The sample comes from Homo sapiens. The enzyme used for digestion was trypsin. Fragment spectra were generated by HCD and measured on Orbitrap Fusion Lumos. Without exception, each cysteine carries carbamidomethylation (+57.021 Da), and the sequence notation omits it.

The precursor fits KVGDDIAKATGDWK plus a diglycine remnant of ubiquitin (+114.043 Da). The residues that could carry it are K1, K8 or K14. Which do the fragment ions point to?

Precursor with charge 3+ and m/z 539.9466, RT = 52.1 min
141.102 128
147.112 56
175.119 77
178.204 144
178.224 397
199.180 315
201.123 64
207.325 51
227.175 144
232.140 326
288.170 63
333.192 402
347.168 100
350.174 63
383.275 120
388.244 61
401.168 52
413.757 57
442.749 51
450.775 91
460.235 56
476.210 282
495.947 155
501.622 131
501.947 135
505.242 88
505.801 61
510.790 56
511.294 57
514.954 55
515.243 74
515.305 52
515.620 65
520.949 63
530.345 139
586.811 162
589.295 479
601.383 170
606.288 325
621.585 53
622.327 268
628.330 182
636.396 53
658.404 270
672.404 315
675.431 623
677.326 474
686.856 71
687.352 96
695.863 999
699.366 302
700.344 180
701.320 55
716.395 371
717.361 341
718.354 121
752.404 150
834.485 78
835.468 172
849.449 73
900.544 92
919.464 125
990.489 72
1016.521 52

KVGDDIAK(gg)ATGDWK, with K8 as the site. The ions y2+ at 333.192, y5+ at 606.288 and y6+ at 677.326 fit K8 and not K14. The fragment evidence, b6+ at 628.330, b7+ at 699.366 and y7+ at 919.464, agrees with K8 but not with K1.

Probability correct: 99%
Peak assignments: 147.112 (y1+), 333.192 (y2+), 460.235 (y7++), 505.242 (y4+), 515.243 (b5+), 606.288 (y5+), 628.330 (b6+), 677.326 (y6+), 699.366 (b7+), 919.464 (y7+), 990.489 (y8+)